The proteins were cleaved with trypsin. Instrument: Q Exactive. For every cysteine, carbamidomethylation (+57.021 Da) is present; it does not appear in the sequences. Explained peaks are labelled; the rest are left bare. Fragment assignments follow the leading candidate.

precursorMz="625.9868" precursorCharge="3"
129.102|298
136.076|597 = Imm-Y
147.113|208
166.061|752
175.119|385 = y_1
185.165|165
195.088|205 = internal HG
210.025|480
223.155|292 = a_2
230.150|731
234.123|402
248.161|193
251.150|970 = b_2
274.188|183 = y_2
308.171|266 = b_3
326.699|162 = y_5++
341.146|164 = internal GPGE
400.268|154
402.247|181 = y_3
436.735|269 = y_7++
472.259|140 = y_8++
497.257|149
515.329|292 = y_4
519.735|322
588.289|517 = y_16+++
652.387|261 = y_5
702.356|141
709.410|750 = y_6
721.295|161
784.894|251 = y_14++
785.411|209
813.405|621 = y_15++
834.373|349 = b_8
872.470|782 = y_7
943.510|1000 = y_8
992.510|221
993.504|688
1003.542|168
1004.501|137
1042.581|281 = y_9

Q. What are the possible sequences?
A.
  IHGPGEDQVAYGHLQVR 99%